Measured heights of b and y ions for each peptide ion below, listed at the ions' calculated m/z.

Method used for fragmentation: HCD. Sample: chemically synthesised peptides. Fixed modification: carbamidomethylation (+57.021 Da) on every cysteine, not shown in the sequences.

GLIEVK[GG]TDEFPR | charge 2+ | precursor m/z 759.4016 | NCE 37
* 764.357;1000 y6
* 1006.495;900 y7
* 548.283;730 y4
* 1234.606;670 y9
* 1105.564;650 y8
* 419.240;410 y3
* 272.172;340 y2
* 663.310;330 y5
* 175.119;280 y1
* 284.197;280 b3
* 171.113;250 b2
* 413.239;180 b4
* 1347.690;130 y10
* 503.751;80 y7(2+)

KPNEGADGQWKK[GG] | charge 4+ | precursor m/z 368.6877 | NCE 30
* 226.155;1000 b2
* 526.262;674 b5
* 575.330;641 y3
* 340.198;446 b3
* 469.241;381 b4
* 261.156;315 y1
* 389.251;272 y2
* 352.198;217 y4(2+)
* 703.389;217 y4
* 760.410;163 y5
* 597.299;130 b6
* 335.170;109 y8(3+)
* 875.437;109 y6
* 438.222;98 y6(2+)

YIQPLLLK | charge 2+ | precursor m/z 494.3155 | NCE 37
* 583.418;1000 y5
* 260.197;520 y2
* 147.113;370 y1
* 373.281;370 y3
* 277.155;230 b2
* 486.365;200 y4
* 711.476;120 y6
* 824.560;80 y7
* 405.213;50 b3
* 292.213;30 y5(2+)

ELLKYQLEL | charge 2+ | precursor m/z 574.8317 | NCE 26
* 243.134;1000 b2
* 132.102;520 y1
* 888.519;430 b7
* 775.435;360 b6
* 906.529;270 y7
* 1017.562;260 b8
* 793.445;230 y6
* 261.145;190 y2
* 509.284;130 b8(2+)
* 356.218;90 b3
* 665.350;90 y5

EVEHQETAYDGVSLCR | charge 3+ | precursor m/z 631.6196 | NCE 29
* 535.266;1000 y4
* 691.356;490 y6
* 806.383;470 y7
* 924.406;300 b8
* 448.234;160 y3
* 969.446;150 y8
* 634.334;120 y5
* 1259.517;110 b11
* 853.369;100 b7
* 335.150;90 y2
* 752.321;80 b6
* 175.119;60 y1
* 623.278;60 b5
* 1087.469;50 b9
* 427.188;30 b7(2+)
* 630.262;30 b11(2+)
* 1040.483;30 y9
* 1202.496;30 b10
* 229.118;20 b2
* 268.136;20 y4(2+)
* 462.707;20 b8(2+)
* 485.227;20 y8(2+)
* 495.220;20 b4
* 601.752;20 b10(2+)

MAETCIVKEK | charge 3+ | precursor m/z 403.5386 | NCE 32
* 503.319;1000 y4
* 404.250;940 y3
* 147.113;800 y1
* 276.155;620 y2
* 616.403;590 y5
* 776.433;550 y6
* 877.481;490 y7
* 439.244;450 y7(2+)
* 203.085;250 b2
* 388.720;230 y6(2+)
* 539.284;180 y9(2+)
* 503.766;100 y8(2+)
* 332.127;60 b3
* 1006.524;50 y8
* 433.175;40 b4